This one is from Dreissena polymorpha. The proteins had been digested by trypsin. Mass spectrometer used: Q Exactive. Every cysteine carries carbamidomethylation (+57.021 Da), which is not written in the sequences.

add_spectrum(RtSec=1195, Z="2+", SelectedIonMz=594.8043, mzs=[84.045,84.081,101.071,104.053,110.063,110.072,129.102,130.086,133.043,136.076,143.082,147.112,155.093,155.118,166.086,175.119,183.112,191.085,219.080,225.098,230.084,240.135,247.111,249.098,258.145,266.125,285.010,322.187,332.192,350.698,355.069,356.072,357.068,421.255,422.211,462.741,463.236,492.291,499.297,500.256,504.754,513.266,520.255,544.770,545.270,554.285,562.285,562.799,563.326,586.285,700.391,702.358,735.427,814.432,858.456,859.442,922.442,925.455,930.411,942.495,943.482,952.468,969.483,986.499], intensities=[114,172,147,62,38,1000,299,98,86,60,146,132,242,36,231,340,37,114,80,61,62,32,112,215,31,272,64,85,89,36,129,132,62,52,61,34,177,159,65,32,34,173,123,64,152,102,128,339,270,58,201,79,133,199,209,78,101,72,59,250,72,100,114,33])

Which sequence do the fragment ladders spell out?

The precursor ion at m/z 594.8043 carries charge 2+, so its neutral mass is 1187.594 Da.

y series read C-terminus first; origin at water plus a proton (19.018):
y1 175.119: +156.101 = R
y2 322.187: +147.068 = F
y3 421.255: +99.068 = V
y4 492.291: +71.036 = A
y5 563.326: +71.035 = A
y6 700.391: +137.065 = H
y7 814.432: +114.041 = N
y8 942.495: +128.063 = Q
MH+ exceeds the last y ion by 246.11, corresponding to perhaps M(+15.99) + V (order unknown)

Combined: [246.11 Da]QNHAAVFR. These steps give only the mass of each gap.

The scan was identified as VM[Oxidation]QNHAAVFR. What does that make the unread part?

246.11: VM[Oxidation], 246.104 by calculation
The peptide's calculated mass is 1187.587 Da.

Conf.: fairly confident, 90%
Assignments: Q-NH3 immonium 84.045, Q immonium 101.071, M immonium 104.053, H immonium 110.072, y1 175.119, b2-CH4SO 183.112, b2 247.111, y2 322.187, y6(2+) 350.698, y3 421.255, y8-NH3(2+) 463.236, y4 492.291, y9-CH4SO(2+) 513.266, y9(2+) 545.270, precursor-CH4SO(2+) 562.799, y5 563.326, precursor-NH3(2+) 586.285, y6 700.391, y7 814.432, y8-NH3 925.455, y8 942.495